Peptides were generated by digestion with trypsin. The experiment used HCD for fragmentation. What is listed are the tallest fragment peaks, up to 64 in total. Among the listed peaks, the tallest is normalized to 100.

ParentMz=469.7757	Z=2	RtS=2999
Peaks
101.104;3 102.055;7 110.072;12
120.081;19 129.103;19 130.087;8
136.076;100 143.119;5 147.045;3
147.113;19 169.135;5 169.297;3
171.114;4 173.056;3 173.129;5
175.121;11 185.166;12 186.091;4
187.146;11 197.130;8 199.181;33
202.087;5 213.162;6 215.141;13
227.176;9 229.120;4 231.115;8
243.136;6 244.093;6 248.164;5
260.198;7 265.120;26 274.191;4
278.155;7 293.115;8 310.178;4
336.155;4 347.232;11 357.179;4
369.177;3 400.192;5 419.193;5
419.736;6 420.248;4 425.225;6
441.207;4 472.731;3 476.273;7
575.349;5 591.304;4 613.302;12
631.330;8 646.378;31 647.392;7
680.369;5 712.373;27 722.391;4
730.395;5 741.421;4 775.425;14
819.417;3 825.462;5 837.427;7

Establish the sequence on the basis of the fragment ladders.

The 2+ precursor at m/z 469.7757 corresponds to a neutral mass of 937.537 Da.

y series, C-terminal end first, starting from the mass of water plus a proton (19.018):
y1 147.113: +128.095 = K
y2 278.155: +131.042 = M
y3 425.225: +147.070 = F
y5 613.302: +188.077 = a gap, perhaps G + M, or S + T
y6 712.373: +99.071 = V
y7 825.462: +113.089 = L/I
Step from the final y ion to the whole peptide (MH+): 113.08 = L/I

From these steps alone: LLV[188.077 Da]FMK. Any L could be I.

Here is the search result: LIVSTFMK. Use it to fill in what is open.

188.077 = ST (calculated 188.080)
Whole peptide: calculated 937.531 Da, measured 937.537.

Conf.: very high
Peaks accounted for: 147.113 -> y1; 278.155 -> y2; 425.225 -> y3; 613.302 -> y5; 712.373 -> y6; 825.462 -> y7; 227.176 -> b2; 129.103 -> y1-H2O; 130.087 -> y1-NH3; 199.181 -> a2; 336.155 -> int(STF); 120.081 -> immonium F